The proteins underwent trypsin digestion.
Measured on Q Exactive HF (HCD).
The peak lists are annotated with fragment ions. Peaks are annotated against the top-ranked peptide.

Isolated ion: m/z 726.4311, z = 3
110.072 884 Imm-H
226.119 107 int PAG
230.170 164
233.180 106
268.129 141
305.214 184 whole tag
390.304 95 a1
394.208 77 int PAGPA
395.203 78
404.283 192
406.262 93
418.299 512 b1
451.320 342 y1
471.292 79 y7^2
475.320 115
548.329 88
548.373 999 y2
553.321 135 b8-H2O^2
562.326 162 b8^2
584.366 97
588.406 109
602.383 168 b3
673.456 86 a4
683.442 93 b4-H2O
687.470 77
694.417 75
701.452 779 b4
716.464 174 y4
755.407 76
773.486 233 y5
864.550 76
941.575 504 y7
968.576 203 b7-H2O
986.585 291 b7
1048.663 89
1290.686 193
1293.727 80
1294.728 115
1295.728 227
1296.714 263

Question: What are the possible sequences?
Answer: (tmtpro)-LPSVPSTHLPAGPAPK(tmtpro), 90%

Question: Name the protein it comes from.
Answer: Charged multivesicular body protein 4a (CHMP4A, Q9BY43), residues 191 to 206.

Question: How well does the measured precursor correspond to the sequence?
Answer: Error in ppm: -6.9 (calculated m/z 726.4361).

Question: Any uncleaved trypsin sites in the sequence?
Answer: No.